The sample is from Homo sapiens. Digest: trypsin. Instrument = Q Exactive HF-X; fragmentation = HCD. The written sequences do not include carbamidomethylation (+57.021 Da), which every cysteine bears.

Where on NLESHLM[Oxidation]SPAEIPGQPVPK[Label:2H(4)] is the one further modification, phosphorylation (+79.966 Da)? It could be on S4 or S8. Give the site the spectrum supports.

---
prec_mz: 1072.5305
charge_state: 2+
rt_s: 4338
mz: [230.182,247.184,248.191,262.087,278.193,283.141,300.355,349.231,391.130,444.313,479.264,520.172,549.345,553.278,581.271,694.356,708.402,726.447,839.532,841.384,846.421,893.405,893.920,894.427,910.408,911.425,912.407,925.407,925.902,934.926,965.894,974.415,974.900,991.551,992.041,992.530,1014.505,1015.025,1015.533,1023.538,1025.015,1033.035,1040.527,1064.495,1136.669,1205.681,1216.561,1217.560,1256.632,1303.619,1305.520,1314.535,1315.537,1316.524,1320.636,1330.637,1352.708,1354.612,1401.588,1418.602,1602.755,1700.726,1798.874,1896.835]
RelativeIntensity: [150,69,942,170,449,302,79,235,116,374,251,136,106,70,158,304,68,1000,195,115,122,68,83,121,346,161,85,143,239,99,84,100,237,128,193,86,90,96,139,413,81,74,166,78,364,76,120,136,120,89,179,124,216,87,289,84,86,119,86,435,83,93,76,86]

The position is S8, as in NLESHLM[Oxidation]S[Phospho]PAEIPGQPVPK[Label:2H(4)]. A modification at S8 accounts for b_5 at 581.271, b_6 at 694.356 and b_7 at 841.384, whereas one at S4 does not.

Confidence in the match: 99%
What each peak is:
- y_7, 726.447
- y_2, 248.191
- b_12, 1418.602
- p-H3PO4(2+), 1023.538
- y_4, 444.313
- y_11, 1136.669
- b_8-H3PO4, 910.408
- b_6, 694.356
- PGQ internal, 283.141
- b_12-H3PO4, 1320.636
- PGQPV internal, 479.264
- y_8, 839.532
- b_11, 1305.520
- p-CH4SO(2+), 1040.527
- b_5, 581.271
- y_2-H2O, 230.182
- y_16(2+), 894.427
- b_12-CH4SO, 1354.612
- b_7, 841.384
- b_15, 1700.726
- b_12-NH3, 1401.588
- b_17, 1896.835
- y_13-H3PO4, 1352.708
- b_15-H3PO4, 1602.755
- b_17-H3PO4, 1798.874
- y_12-H3PO4, 1205.681
- a_5, 553.278